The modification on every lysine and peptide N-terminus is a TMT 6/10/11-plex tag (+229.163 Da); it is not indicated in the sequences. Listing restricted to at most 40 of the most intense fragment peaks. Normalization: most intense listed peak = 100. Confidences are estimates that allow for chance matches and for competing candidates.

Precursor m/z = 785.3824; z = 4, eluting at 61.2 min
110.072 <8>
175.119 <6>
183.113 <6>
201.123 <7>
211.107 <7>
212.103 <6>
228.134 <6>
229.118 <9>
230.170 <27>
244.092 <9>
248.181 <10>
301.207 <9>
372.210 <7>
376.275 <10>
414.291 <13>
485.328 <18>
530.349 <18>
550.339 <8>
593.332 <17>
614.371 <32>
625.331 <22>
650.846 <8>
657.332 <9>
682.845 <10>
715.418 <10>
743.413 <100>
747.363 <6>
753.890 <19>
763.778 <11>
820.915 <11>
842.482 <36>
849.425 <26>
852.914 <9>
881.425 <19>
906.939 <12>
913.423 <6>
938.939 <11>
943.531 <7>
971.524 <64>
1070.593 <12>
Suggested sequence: ALAEEVEVQDGPNEDGEM[Oxidation]FM[Oxidation]RPGK (0.99)
Theoretical neutral mass: 3137.5051 Da; Precursor mass error: -1.5 ppm; Bonds covered: 12 of 23; Protein: Cytochrome c1, heme protein, mitochondrial (CYC1, A0A9L0R7C9); Position in protein: 203-226; Species: Equus caballus
Peak labels:
110.072 <8> "unassigned"
175.119 <6> "unassigned"
183.113 <6> "unassigned"
201.123 <7> "internal-EV-28"
211.107 <7> "internal-EV-18"
212.103 <6> "internal-PN"
228.134 <6> "internal-VQ"
229.118 <9> "internal-EV"
230.170 <27> "tag ion"
244.092 <9> "internal-QD"
248.181 <10> "unassigned"
301.207 <9> "b(1)"
372.210 <7> "unassigned"
376.275 <10> "y(1)"
414.291 <13> "b(2)"
485.328 <18> "b(3)"
530.349 <18> "y(3)"
550.339 <8> "unassigned"
593.332 <17> "unassigned"
614.371 <32> "b(4)"
625.331 <22> "y(9)-64^2"
650.846 <8> "unassigned"
657.332 <9> "y(9)^2"
682.845 <10> "unassigned"
715.418 <10> "a(5)"
743.413 <100> "b(5)"
747.363 <6> "unassigned"
753.890 <19> "unassigned"
763.778 <11> "unassigned"
820.915 <11> "unassigned"
842.482 <36> "b(6)"
849.425 <26> "unassigned"
852.914 <9> "unassigned"
881.425 <19> "y(14)-64^2"
906.939 <12> "unassigned"
913.423 <6> "y(14)^2"
938.939 <11> "unassigned"
943.531 <7> "a(7)"
971.524 <64> "b(7)"
1070.593 <12> "b(8)"

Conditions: The analysed material came from Equus caballus. Sample conditions: strain: Warmblood; material: gluteus medius muscle; mixed groups: myofibrillar myopathy and control horses in one TMT10 set; extract: RIPA buffer protein extract, tryptic peptides. Proteins were subjected to digestion with trypsin. Measurements were performed with Q Exactive HF as the instrument.